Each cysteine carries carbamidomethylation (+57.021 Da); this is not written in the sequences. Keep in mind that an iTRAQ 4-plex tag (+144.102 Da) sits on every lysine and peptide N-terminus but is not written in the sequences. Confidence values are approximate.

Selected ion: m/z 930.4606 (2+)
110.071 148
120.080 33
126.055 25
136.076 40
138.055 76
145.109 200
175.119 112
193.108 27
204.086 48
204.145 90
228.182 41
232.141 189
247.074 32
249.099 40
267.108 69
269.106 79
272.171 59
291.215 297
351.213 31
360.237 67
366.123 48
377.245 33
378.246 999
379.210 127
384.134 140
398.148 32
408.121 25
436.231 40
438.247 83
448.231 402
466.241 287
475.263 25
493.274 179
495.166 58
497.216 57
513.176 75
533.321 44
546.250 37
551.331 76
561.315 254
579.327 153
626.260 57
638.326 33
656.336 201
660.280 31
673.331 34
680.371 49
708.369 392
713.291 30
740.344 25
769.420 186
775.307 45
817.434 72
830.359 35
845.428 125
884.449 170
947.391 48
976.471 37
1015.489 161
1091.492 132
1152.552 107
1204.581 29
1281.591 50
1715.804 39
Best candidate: SFSLEHMDIYDSK
Match probability: 99%
Modifications: only the fixed ones; Formula: C77[13C]6H126N18[15N]2O26S; Theoretical neutral mass: 1858.9015 Da; Explained intensity: 86%; Bond coverage: 12 of 12; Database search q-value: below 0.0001; From protein: Ectonucleotide pyrophosphatase/phosphodiesterase family member 5 (Enpp5, Q9EQG7); Organism: Mus musculus; Measured neutral mass: 1858.907 Da
Labelled peaks: H immonium (110.071), F immonium (120.080), Y immonium (136.076), intact tag (145.109), a1 (204.145), b1 (232.141), internal MD (247.074), internal EH-H2O (249.099), internal EH (267.108), internal HM (269.106), y1 (291.215), a2 (351.213), y2-H2O (360.237), y2 (378.246), b2 (379.210), internal HMD (384.134), internal EHM (398.148), a3 (438.247), b3-H2O (448.231), b3 (466.241), y3-H2O (475.263), y3 (493.274), internal HMDI (497.216), internal EHMD (513.176), b8²⁺ (546.250), a4 (551.331), b4-H2O (561.315), b4 (579.327), y4-H2O (638.326), y4 (656.336), a5 (680.371), b5 (708.369), y5 (769.420), a6 (817.434), b6 (845.428), y6 (884.449), b7 (976.471), y7 (1015.489), b8 (1091.492), y8 (1152.552), b9 (1204.581), y9 (1281.591)

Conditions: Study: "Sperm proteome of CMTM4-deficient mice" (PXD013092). This one is from Mus musculus. The sample: material: sperm; itraq mix: Cmtm4 knockout and wild type. The peptides come from proteins digested with trypsin. Acquisition instrument: Q Exactive.